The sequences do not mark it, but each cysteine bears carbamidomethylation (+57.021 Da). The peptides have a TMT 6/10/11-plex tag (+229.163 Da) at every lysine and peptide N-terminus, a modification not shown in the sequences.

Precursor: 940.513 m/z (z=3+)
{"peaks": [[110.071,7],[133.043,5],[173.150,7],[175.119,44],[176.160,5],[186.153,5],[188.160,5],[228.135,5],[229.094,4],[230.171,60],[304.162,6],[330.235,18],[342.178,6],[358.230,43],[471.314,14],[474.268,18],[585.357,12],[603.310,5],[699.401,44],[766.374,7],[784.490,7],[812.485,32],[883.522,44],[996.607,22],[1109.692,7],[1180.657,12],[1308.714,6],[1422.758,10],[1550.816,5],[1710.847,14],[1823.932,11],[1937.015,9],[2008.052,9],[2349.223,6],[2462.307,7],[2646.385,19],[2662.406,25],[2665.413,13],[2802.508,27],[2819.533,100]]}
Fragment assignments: 175.119 -> y1, 304.162 -> y2, 474.268 -> y4, 603.310 -> y5, 766.374 -> y6, 1180.657 -> y8, 1308.714 -> y9, 1422.758 -> y10, 1550.816 -> y11, 1710.847 -> y12, 1823.932 -> y13, 1937.015 -> y14, 2008.052 -> y15, 2349.223 -> y18, 2462.307 -> y19, 358.230 -> b1, 471.314 -> b2, 585.357 -> b3, 699.401 -> b4, 812.485 -> b5, 883.522 -> b6, 996.607 -> b7, 1109.692 -> b8, 330.235 -> a1, 784.490 -> a5, 2819.533 -> parent, 228.135 -> int. LN, 229.094 -> int. NN, 342.178 -> int. LNN, 133.043 -> C(cam) immonium, 230.171 -> tag ion
What it could be:
1. QLNNLALLCQNQGKYEAVER (very strong)
Formula: C116[13C]8H205N33[15N]2O37S | Bond coverage: 17 of 19 | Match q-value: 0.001 | Neutral mass: 2818.517 Da

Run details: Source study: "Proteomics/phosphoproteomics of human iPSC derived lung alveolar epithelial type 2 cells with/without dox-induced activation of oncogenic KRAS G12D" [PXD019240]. Species: Homo sapiens. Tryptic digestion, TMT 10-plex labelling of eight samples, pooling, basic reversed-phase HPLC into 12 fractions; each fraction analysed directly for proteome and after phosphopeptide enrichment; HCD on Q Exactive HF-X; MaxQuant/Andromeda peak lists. Conditions of this sample: strain: iPSC line with NKX2-1 GFP and SFTPC tdTomato reporters; material: iPSC-derived alveolar epithelial type 2 cells; genotype: doxycycline-inducible KRAS G12D in AAVS1; extract: whole proteome; tmt mix: doxycycline vs vehicle. Protein cleavage by trypsin. The measurements were made on Q Exactive HF-X. The software merged each recognised isotope cluster into one peak at charge 1.